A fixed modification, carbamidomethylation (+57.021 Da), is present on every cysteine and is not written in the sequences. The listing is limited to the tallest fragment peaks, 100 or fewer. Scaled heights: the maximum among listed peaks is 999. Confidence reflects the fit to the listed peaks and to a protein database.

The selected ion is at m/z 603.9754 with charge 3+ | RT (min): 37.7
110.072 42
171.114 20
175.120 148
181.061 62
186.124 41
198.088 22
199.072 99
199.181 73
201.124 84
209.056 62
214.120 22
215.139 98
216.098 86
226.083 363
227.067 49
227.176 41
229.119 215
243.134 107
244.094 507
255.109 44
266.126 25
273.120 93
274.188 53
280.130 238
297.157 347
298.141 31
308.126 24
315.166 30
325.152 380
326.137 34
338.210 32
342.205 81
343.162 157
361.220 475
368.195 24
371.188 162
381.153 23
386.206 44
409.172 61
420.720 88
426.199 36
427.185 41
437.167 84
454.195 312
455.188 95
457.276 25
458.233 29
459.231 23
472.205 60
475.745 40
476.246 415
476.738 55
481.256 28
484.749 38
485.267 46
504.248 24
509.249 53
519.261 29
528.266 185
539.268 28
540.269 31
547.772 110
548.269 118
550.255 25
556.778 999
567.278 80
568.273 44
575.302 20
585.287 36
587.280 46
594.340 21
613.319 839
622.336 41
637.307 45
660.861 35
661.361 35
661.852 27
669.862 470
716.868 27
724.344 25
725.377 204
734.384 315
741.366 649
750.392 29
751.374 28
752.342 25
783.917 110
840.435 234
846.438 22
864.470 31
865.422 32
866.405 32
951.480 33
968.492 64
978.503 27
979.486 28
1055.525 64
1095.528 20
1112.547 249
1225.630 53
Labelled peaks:
y1 175.120
y2 274.188
y3 361.220
y4 476.246
y6 741.366
y6²⁺ 371.188
y7 840.435
y7²⁺ 420.720
y8 968.492
y8²⁺ 484.749
y9 1055.525
y9²⁺ 528.266
y10 1112.547
y10²⁺ 556.778
y11 1225.630
y11²⁺ 613.319
y12²⁺ 669.862
y13²⁺ 734.384
y14²⁺ 783.917
b2 244.094
b3 343.162
b4 472.205
b5 585.287
y4-H2O 458.233
y5-NH3 587.280
y6-NH3 724.344
y8-H2O²⁺ 475.745
y9-H2O²⁺ 519.261
y10-NH3 1095.528
y10-H2O²⁺ 547.772
y10-NH3²⁺ 548.269
y12-H2O²⁺ 660.861
y13-H2O²⁺ 725.377
b2-H2O 226.083
b2-NH3 227.067
b3-H2O 325.152
b3-NH3 326.137
b4-H2O 454.195
b5-H2O 567.278
a2 216.098
a3 315.166
internal LG 171.114
internal NV-CO 186.124
internal LL-CO 199.181
internal VE-CO 201.124
internal NV 214.120
internal EL-CO 215.139
internal LL 227.176
internal VE 229.119
internal EL 243.134
internal GSQ-H2O 255.109
internal HQ 266.126
internal GSQ 273.120
internal VEL 342.205
internal HQD 381.153
internal LGSQ 386.206
immonium H 110.072
y12-H2O²⁺ isotope 661.361
Ranking:
1. ENVELLGSQVHQDSVR, 99%
Modifications: none
Precursor error: +1.5 ppm
Share of listed intensity explained: 82%
Taxon: Homo sapiens
Residues the ladder does not order: E1-N2, H11-Q12

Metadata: The sample analysed here came from Homo sapiens. The peptides come from proteins digested with trypsin. Spectra were acquired by HCD fragmentation.